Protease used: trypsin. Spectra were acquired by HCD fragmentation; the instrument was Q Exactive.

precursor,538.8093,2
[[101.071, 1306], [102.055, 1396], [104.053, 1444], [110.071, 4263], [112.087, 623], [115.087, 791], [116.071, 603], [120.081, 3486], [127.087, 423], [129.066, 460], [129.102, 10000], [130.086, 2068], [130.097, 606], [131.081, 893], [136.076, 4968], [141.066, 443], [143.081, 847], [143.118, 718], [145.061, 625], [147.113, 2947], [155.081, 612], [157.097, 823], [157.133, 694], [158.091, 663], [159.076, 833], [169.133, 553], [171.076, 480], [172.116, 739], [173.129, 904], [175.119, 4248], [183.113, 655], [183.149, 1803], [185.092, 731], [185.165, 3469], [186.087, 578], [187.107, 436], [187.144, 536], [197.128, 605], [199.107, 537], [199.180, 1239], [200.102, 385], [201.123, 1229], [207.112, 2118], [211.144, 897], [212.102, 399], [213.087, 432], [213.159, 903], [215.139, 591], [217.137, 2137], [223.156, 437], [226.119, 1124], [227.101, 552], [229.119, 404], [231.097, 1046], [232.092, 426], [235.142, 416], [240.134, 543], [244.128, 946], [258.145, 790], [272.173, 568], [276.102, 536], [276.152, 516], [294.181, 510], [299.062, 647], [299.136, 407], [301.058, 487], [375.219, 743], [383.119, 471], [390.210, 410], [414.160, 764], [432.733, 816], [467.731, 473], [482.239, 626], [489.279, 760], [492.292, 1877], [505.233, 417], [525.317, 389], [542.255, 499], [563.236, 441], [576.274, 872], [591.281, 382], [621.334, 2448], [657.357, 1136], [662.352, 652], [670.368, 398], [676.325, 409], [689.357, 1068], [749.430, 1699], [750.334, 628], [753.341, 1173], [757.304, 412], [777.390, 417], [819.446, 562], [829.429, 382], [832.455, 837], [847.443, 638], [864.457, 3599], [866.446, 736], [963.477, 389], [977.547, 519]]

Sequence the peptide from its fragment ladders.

Neutral precursor mass: 1075.604 Da, from m/z 538.8093 at charge 2+.

Reading the y ions from the C-terminus, with water plus a proton (19.018) as the start:
y1 175.119: +156.101 = R
y(n) 492.292: +317.173 = a gap that this step does not resolve
y(n) 621.334: +129.042 = E
y(n) 749.430: +128.096 = K
y(n) 864.457: +115.027 = D
y(n) 977.547: +113.090 = L/I
MH+ - last y ion: 99.06 = V

Combined: VLDKE[317.173]R. These steps give only the mass of each gap. I and L are not distinguished.

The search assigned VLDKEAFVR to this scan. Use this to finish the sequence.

AFV accounts for the 317.173 gap (calc. 317.174).
Its calculated mass is 1075.603 Da, and the precursor gives 1075.604.

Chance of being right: 99%
What each peak is: 102.055: Imm-E, 112.087: Imm-R-NH3, 120.081: Imm-F, 158.091: y1-NH3, 175.119: y1, 185.165: a2, 213.159: b2, 375.219: y6++, 432.733: y7++, 489.279: y8++, 492.292: y4, 621.334: y5, 749.430: y6, 864.457: y7, 977.547: y8